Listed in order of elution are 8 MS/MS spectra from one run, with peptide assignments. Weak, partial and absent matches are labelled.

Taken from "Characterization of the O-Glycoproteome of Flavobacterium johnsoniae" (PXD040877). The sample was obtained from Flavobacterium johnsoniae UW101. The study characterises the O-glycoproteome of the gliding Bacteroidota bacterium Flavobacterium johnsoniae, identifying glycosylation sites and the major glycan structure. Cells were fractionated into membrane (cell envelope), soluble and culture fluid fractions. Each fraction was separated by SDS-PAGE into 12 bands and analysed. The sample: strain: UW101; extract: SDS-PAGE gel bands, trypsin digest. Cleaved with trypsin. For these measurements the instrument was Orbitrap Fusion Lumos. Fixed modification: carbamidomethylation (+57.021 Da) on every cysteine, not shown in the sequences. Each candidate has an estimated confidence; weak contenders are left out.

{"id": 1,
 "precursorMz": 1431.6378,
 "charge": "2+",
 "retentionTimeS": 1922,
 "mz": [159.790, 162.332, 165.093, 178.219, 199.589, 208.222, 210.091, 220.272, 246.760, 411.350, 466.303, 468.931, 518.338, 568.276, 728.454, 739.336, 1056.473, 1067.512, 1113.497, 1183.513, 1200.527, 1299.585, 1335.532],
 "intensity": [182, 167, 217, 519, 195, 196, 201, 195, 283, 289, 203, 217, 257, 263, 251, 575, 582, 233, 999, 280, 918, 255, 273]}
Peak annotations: 568.276 -> y5 | 739.336 -> y7 | 1056.473 -> y10 | 1113.497 -> y11 | 1200.527 -> y12 | 1299.585 -> y13
Proposed peptide: STEEDQPIISM(+15.99)STQVSGPGYGNNSYGK (tentative)

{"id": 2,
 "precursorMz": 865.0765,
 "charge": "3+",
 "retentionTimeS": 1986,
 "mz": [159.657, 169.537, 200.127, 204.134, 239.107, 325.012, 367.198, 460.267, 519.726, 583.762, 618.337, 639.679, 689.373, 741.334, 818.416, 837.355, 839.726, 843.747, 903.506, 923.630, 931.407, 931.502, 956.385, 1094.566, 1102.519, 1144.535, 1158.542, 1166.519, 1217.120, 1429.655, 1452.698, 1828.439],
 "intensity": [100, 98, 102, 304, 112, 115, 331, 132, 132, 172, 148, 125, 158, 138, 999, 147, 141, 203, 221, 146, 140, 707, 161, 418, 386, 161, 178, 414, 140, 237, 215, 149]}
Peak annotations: 204.134 -> y2 | 367.198 -> y3 | 460.267 -> b4 | 618.337 -> b6 | 689.373 -> b7 | 818.416 -> b8 | 931.502 -> b9 | 1094.566 -> b10 | 741.334 -> y12-H2O 2+ | 903.506 -> a9 | 843.747 -> precursor-CH4SO 3+
Proposed peptide: RGFVSAAELYQNDLKEM(+15.99)EEYGK (fairly confident)

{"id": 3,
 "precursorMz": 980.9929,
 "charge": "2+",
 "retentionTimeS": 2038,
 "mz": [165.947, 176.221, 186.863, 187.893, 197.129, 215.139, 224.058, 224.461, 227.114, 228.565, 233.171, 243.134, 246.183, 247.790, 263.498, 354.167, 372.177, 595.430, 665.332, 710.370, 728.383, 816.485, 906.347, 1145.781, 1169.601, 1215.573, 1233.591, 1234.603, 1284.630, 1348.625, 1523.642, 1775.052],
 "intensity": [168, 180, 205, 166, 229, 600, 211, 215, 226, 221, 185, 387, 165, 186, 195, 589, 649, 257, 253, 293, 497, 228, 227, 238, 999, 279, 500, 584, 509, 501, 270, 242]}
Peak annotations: 246.183 -> y2 | 1233.591 -> y11 | 1348.625 -> y12 | 243.134 -> b2 | 372.177 -> b3 | 728.383 -> b6 | 1169.601 -> y11-CH4SO | 1284.630 -> y12-CH4SO | 354.167 -> b3-H2O | 710.370 -> b6-H2O | 215.139 -> a2 | 1234.603 -> y11 isotope
Proposed peptide: EIELKDPLENM(+15.99)GAQMVK (tentative) / EIELKDPLENMGAQM(+15.99)VK (tentative)
Too few site-determining ions to place the modification firmly.

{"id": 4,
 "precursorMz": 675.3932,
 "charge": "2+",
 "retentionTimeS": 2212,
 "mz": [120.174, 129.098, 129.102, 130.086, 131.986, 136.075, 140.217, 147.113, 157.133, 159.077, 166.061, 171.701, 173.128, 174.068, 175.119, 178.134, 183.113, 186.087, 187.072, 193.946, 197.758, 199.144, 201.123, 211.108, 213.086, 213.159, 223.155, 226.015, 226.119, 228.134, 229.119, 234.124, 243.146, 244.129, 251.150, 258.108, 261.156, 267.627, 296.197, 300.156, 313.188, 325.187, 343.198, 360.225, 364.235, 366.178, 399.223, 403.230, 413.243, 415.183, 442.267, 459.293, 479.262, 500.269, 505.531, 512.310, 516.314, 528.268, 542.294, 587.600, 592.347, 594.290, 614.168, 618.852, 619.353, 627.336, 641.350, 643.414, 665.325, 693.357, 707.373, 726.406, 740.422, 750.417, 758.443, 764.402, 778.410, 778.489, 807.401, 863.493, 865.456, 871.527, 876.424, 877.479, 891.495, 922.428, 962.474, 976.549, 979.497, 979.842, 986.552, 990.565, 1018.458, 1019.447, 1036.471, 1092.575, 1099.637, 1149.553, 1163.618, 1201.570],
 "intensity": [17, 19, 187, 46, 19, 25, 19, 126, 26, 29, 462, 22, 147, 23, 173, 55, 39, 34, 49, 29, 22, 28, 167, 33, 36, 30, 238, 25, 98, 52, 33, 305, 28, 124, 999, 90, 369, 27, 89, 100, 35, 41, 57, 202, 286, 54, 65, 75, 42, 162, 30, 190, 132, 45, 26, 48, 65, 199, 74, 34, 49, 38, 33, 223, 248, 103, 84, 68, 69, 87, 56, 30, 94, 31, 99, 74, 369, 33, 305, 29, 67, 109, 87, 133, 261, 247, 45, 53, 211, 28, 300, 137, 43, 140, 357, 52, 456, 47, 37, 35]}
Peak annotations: 147.113 -> y1 | 261.156 -> y2 | 360.225 -> y3 | 459.293 -> y4 | 643.414 -> y6 | 758.443 -> y7 | 871.527 -> y8 | 986.552 -> y9 | 1099.637 -> y10 | 618.852 -> y11 2+ | 251.150 -> b2 | 364.235 -> b3 | 479.262 -> b4 | 592.347 -> b5 | 707.373 -> b6 | 778.410 -> b7 | 891.495 -> b8 | 990.565 -> b9 | 129.102 -> y1-H2O | 130.086 -> y1-NH3 | 243.146 -> y2-H2O | 244.129 -> y2-NH3 | 343.198 -> y3-NH3 | 442.267 -> y4-NH3 | 223.155 -> a2 | 750.417 -> a7 | 159.077 -> DA-CO internal | 187.072 -> DA internal | 199.144 -> VV internal | 201.123 -> LD-CO internal | 213.159 -> IV internal | 229.119 -> LD internal | 300.156 -> IDA internal | 313.188 -> VVN internal | 366.178 -> HLD internal | 399.223 -> DAIV internal | 413.243 -> IDAI internal | 415.183 -> DIDA internal | 619.353 -> y11 2+ isotope
Proposed peptide: IHLDIDAIVVNK (confident)

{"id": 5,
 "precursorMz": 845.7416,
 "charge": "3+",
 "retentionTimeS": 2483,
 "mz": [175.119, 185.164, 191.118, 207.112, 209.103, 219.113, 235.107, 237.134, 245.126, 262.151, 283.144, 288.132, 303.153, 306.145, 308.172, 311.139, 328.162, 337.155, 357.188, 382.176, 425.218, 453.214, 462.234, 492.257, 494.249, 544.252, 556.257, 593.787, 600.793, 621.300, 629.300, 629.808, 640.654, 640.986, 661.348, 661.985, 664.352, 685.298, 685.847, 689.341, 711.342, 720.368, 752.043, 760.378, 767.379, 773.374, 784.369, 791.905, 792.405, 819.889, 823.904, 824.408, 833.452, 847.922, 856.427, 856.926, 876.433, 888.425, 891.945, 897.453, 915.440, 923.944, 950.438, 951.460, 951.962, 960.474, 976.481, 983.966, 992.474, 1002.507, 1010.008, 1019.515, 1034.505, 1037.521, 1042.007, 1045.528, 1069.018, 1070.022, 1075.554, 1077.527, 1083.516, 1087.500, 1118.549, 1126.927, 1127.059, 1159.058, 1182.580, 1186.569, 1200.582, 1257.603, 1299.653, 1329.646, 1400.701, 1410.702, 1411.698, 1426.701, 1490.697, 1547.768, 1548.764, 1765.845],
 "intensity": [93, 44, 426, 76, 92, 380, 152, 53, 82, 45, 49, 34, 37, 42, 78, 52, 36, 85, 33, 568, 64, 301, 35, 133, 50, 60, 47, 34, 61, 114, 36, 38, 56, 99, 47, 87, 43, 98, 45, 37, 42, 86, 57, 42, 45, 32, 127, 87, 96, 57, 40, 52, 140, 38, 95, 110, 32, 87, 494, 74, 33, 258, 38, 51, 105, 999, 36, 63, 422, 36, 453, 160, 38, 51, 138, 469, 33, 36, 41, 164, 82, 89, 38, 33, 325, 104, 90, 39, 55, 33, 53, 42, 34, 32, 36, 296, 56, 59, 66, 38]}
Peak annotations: 175.119 -> y1 | 262.151 -> y2 | 556.257 -> y4 | 685.298 -> y5 | 784.369 -> y6 | 897.453 -> y7 | 1083.516 -> y9 | 1490.697 -> y12 | 823.904 -> y13 2+ | 888.425 -> y14 2+ | 923.944 -> y15 2+ | 992.474 -> y16 2+ | 1042.007 -> y17 2+ | 1077.527 -> y18 2+ | 1159.058 -> y19 2+ | 219.113 -> b2 | 382.176 -> b3 | 453.214 -> b4 | 689.341 -> b6 | 760.378 -> b7 | 1045.528 -> b9 | 819.889 -> b14 2+ | 876.433 -> b15 2+ | 245.126 -> y2-NH3 | 492.257 -> y4-CH4SO | 621.300 -> y5-CH4SO | 720.368 -> y6-CH4SO | 833.452 -> y7-CH4SO | 1019.515 -> y9-CH4SO | 1182.580 -> y10-CH4SO | 1329.646 -> y11-CH4SO | 1426.701 -> y12-CH4SO | 791.905 -> y13-CH4SO 2+ | 856.427 -> y14-CH4SO 2+ | 891.945 -> y15-CH4SO 2+ | 960.474 -> y16-CH4SO 2+ | 983.966 -> y16-NH3 2+ | 1010.008 -> y17-CH4SO 2+ | 1069.018 -> y18-NH3 2+ | 1127.059 -> y19-CH4SO 2+ | 191.118 -> a2 | 425.218 -> a4 | 661.348 -> a6 | 824.408 -> precursor-CH4SO 3+ | 308.172 -> AVH internal | 357.188 -> AER internal | 494.249 -> HAER internal | 792.405 -> y13-CH4SO 2+ isotope | 856.926 -> y14-CH4SO 2+ isotope
Proposed peptide: AFYAVHAERPFYGELVEFM(+15.99)SR (confident)

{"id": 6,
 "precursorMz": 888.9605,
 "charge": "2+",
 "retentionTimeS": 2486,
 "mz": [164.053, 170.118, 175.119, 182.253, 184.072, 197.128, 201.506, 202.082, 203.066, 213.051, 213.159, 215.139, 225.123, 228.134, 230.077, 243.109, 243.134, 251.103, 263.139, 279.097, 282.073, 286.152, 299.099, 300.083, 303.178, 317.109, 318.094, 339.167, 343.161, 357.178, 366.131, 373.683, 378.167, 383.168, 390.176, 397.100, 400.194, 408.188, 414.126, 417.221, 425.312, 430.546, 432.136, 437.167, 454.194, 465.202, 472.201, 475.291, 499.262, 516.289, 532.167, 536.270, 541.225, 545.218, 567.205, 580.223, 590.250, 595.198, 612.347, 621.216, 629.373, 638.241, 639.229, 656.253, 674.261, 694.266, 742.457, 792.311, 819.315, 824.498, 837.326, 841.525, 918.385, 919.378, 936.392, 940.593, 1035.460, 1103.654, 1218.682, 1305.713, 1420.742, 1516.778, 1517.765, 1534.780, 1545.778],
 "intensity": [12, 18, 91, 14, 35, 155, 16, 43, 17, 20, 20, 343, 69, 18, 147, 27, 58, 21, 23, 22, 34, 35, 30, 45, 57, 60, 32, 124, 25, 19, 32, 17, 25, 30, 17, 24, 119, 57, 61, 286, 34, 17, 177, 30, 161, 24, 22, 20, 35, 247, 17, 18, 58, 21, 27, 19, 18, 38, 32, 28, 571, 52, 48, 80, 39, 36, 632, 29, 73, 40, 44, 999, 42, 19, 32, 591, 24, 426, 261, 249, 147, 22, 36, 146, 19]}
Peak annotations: 175.119 -> y1 | 303.178 -> y2 | 417.221 -> y3 | 516.289 -> y4 | 629.373 -> y5 | 742.457 -> y6 | 841.525 -> y7 | 940.593 -> y8 | 1103.654 -> y9 | 1218.682 -> y10 | 1305.713 -> y11 | 1420.742 -> y12 | 1534.780 -> y13 | 243.134 -> b2 | 357.178 -> b3 | 472.201 -> b4 | 674.261 -> b6 | 837.326 -> b7 | 936.392 -> b8 | 1035.460 -> b9 | 286.152 -> y2-NH3 | 400.194 -> y3-NH3 | 499.262 -> y4-NH3 | 612.347 -> y5-NH3 | 824.498 -> y7-NH3 | 1516.778 -> y13-H2O | 1517.765 -> y13-NH3 | 225.123 -> b2-H2O | 339.167 -> b3-H2O | 454.194 -> b4-H2O | 541.225 -> b5-H2O | 656.253 -> b6-H2O | 819.315 -> b7-H2O | 918.385 -> b8-H2O | 215.139 -> a2 | 202.082 -> ND-CO internal | 203.066 -> DS internal | 213.159 -> VI internal | 228.134 -> IN internal | 230.077 -> ND internal | 243.109 -> NQ internal | 251.103 -> DY-CO internal | 263.139 -> YV internal | 279.097 -> DY internal | 299.099 -> NDS-H2O internal | 300.083 -> DSD-H2O internal | 317.109 -> NDS internal | 318.094 -> DSD internal | 343.161 -> IND internal | 366.131 -> SDY internal | 378.167 -> DYV internal | 425.312 -> VVIL internal | 432.136 -> NDSD internal | 475.291 -> YVVI internal
Proposed peptide: EINDSDYVVILVNQR (confident)

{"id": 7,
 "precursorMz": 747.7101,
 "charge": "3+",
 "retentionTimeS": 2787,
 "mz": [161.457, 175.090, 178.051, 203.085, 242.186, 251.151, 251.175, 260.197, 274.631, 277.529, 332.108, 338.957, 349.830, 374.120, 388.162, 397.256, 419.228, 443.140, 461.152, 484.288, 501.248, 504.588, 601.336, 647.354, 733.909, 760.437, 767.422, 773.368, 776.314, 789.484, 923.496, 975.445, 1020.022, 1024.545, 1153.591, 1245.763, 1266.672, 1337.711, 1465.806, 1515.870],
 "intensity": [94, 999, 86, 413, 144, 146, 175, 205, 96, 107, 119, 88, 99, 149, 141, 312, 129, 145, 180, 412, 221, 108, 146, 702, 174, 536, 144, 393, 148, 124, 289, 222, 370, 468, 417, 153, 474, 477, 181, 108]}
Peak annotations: 260.197 -> y2 | 397.256 -> y3 | 484.288 -> y4 | 647.354 -> y5 | 760.437 -> y6 | 923.496 -> y7 | 1024.545 -> y8 | 1153.591 -> y9 | 1266.672 -> y10 | 1337.711 -> y11 | 1465.806 -> y12 | 1020.022 -> y17 2+ | 203.085 -> b2 | 776.314 -> b7 | 975.445 -> b9 | 242.186 -> y2-H2O | 175.090 -> a2 | 251.151 -> HL internal | 332.108 -> SDE internal | 374.120 -> DEE internal | 388.162 -> YSH internal | 461.152 -> SDEE internal | 501.248 -> IYSH internal
Proposed peptide: AMSDEELKAIETYIYSHLK (confident)

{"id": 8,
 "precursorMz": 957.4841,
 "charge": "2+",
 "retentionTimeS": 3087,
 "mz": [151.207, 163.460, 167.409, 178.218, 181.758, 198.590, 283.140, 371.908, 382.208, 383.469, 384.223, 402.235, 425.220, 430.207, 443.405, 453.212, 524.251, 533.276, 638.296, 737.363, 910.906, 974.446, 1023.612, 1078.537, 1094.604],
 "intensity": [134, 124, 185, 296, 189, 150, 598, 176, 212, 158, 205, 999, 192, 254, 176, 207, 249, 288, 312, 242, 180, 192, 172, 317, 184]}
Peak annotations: 402.235 -> y4 | 533.276 -> y5 | 1078.537 -> y10 | 453.212 -> b4 | 524.251 -> b5 | 638.296 -> b6 | 737.363 -> b7 | 384.223 -> y4-H2O | 425.220 -> a4 | 283.140 -> PAN internal | 382.208 -> PANV internal | 430.207 -> FPAN internal
Proposed peptide: (-17.03)-QPFPANVVFNNGLMPSAK (fairly confident)